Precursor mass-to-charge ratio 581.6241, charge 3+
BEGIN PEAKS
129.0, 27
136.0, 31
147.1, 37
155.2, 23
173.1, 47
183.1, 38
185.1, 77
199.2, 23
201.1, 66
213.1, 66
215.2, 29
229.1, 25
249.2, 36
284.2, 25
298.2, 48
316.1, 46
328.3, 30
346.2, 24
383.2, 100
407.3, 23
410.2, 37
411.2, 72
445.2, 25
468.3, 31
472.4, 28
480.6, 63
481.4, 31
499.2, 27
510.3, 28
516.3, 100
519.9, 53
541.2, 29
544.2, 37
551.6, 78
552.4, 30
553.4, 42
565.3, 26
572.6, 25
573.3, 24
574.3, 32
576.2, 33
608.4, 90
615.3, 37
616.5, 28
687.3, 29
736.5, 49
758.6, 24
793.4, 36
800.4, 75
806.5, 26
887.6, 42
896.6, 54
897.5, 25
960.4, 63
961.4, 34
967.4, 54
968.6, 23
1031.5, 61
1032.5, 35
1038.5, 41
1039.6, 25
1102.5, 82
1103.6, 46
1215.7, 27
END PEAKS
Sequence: EADIVIAAC(cam)GQAHM(ox)IK (0.99)
Formula: C73H123N21O24S2; Monoisotopic mass: 1741.8491 Da; Precursor error: +0.8 ppm; Matched intensity: 47%; Cleavages seen: 12 of 15; Observed mass: 1741.850 Da; Order not fixed by the main ion series: E1-A2, G10-Q11, M14-I15
Ions assigned:
| m/z | ion |
|---|---|
| 147.1 | y1+ +K |
| 407.3 | y3+ +M(ox)I |
| 544.2 | y4+ +H |
| 615.3 | y5+ +A |
| 800.4 | y7+ +GQ |
| 960.4 | y8+ +C(cam) |
| 480.6 | y8++ |
| 1031.5 | y9+ +A |
| 516.3 | y9++ |
| 1102.5 | y10+ +A |
| 551.6 | y10++ |
| 1215.7 | y11+ +I |
| 608.4 | y11++ |
| 201.1 | b2+ +EA |
| 316.1 | b3+ +D |
| 215.2 | b4++ +I |
| 472.4 | b9++ |
| 129.0 | y1-H2O+ |
| 510.3 | b5-H2O+ |
| 383.2 | b8-H2O++ |
| 173.1 | a2+ |
| 961.4 | y8+ iso1 |
| 1032.5 | y9+ iso1 |
| 1103.6 | y10+ iso1 |

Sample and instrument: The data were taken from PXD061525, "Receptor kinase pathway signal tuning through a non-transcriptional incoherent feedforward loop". The sample was taken from Arabidopsis thaliana. Sample details: treatment: CLE45 peptide; material: roots; dose: 20 nM; time: 3 h treatment; extract: anti-GFP immunoprecipitate, gel lane 15-250 kDa. Enzymatic digestion was performed using trypsin. Note that the instrument was Orbitrap Fusion. Fragments were measured at unit resolution, so match them within 0.5 m/z.